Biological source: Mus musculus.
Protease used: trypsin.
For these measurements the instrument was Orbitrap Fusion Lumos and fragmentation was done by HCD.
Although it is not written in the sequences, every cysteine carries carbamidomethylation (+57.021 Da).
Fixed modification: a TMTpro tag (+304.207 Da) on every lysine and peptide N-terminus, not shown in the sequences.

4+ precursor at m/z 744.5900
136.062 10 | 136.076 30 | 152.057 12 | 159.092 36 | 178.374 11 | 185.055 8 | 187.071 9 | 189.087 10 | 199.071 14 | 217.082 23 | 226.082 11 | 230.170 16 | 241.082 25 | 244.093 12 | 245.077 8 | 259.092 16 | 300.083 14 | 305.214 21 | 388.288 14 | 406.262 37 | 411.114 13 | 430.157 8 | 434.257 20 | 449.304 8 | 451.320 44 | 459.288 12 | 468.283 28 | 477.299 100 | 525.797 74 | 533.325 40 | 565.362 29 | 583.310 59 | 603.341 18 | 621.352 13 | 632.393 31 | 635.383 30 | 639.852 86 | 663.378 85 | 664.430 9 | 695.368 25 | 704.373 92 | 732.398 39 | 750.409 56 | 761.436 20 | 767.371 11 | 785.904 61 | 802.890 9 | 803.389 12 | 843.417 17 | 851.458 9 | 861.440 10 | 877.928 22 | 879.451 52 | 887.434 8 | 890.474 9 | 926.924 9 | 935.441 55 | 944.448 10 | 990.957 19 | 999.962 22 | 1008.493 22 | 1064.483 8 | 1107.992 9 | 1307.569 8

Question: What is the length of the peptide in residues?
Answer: Its length is 19 residues.

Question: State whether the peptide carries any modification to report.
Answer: Yes, it is modified: phosphorylation on S8.

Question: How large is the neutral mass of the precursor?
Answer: Evaluating 4 × (m/z − 1.00728) gives 2974.331 Da.

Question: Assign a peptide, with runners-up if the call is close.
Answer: TAWSEEDS(+79.97)DYEIDDRDVNK [0.99]

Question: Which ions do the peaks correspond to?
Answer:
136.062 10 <unknown> | 136.076 30 <immonium Y> | 152.057 12 <unknown> | 159.092 36 <immonium W> | 178.374 11 <unknown> | 185.055 8 <unknown> | 187.071 9 <unknown> | 189.087 10 <int SE-CO> | 199.071 14 <int SE-H2O> | 217.082 23 <int SE> | 226.082 11 <unknown> | 230.170 16 <unknown> | 241.082 25 <int EE-H2O> | 244.093 12 <unknown> | 245.077 8 <int ED> | 259.092 16 <int EE> | 300.083 14 <unknown> | 305.214 21 <intact tag> | 388.288 14 <unknown> | 406.262 37 <b1> | 411.114 13 <unknown> | 430.157 8 <unknown> | 434.257 20 <unknown> | 449.304 8 <a2> | 451.320 44 <y1> | 459.288 12 <b2-H2O> | 468.283 28 <y5^2+> | 477.299 100 <b2> | 525.797 74 <y6^2+> | 533.325 40 <unknown> | 565.362 29 <y2> | 583.310 59 <y7^2+> | 603.341 18 <unknown> | 621.352 13 <unknown> | 632.393 31 <unknown> | 635.383 30 <a3> | 639.852 86 <y8^2+> | 663.378 85 <b3> | 664.430 9 <y3> | 695.368 25 <y9-H2O^2+> | 704.373 92 <y9^2+> | 732.398 39 <b4-H2O> | 750.409 56 <b4> | 761.436 20 <unknown> | 767.371 11 <unknown> | 785.904 61 <y10^2+> | 802.890 9 <unknown> | 803.389 12 <unknown> | 843.417 17 <y11^2+> | 851.458 9 <a5> | 861.440 10 <b5-H2O> | 877.928 22 <y12-H3PO4^2+> | 879.451 52 <b5> | 887.434 8 <unknown> | 890.474 9 <unknown> | 926.924 9 <y12^2+> | 935.441 55 <y13-H3PO4^2+> | 944.448 10 <unknown> | 990.957 19 <unknown> | 999.962 22 <y14-H3PO4^2+> | 1008.493 22 <b6> | 1064.483 8 <y15-H3PO4^2+> | 1107.992 9 <y16-H3PO4^2+> | 1307.569 8 <b9-H3PO4>

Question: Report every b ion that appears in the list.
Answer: b1, b2, b3, b4, b5 and b6.

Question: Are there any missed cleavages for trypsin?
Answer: Missed cleavages: 1; C-terminal to R15.

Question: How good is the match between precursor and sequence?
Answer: Calculated m/z: 744.5914; error: -1.9 ppm.

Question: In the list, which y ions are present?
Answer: y1, y2, y3, y5, y6, y7, y8, y9, y10, y11 and y12.